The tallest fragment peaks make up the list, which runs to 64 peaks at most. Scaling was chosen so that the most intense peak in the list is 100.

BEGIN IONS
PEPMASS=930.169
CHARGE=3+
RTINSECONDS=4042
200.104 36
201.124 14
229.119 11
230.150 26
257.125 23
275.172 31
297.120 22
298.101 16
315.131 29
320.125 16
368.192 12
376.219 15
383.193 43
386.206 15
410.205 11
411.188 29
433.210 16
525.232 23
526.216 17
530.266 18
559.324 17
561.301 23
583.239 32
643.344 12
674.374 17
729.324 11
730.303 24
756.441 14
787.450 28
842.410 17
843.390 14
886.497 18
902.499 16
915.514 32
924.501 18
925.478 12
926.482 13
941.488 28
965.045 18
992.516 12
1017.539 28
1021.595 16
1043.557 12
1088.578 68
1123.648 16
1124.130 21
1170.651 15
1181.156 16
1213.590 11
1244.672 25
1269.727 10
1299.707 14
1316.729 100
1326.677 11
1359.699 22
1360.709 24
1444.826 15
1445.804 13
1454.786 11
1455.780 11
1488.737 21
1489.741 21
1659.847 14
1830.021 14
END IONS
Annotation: y2 +KQ 275.17 | y3 +T 376.22 | y5 +NA 561.30 | y8 +DII 902.50 | y12 1316.73 | y13 +K 1444.83 | y18 1830.02 | y18++ 915.51 | y19++ +V 965.05 | y20++ +L 1021.60 | y22++ +GF 1123.65 | y23++ +D 1181.16 | b2 +QA 200.10 | b3 +D 315.13 | y12-NH3 1299.71 | b3-H2O 297.12 | b3-NH3 298.10 | b4-H2O 410.21 | b4-NH3 411.19 | b5-H2O 525.23 | b5-NH3 526.22 | b6-NH3 583.24 | b7-H2O 729.32 | b7-NH3 730.30 | b8-H2O 842.41 | b8-NH3 843.39 | b9-H2O 941.49 | b13-H2O 1213.59 | b14-H2O 1326.68 | b15-H2O 1454.79 | b20-H2O++ 992.52 | parent-NH3+++ 924.50 | internal-SL 201.12 | internal-DI 229.12 | internal-TK 230.15 | internal-DGF 320.13 | internal-IDGF 433.21 | internal-PAFVD 530.27 | internal-PAFVDI 643.34 | b15-H2O 13C 1455.78
Call: QADIDGFLVGGASLKPAFVDIINATKQ (high)
Formula: C126H202N32O39
Intensity explained: 62%
Protein: Triosephosphate isomerase (FUG_LOCUS103904, A0A2H3G528)
Protein's organism: Gibberella zeae
Residues whose order the peaks leave open: Q1-A2, G6-F7, G10-L14, P16-V19, D20-I22, N23-A24, K26-Q27

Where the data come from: The sample was obtained from Fusarium graminearum. The digest was prepared with trypsin. Measurements were performed with Q Exactive as the instrument.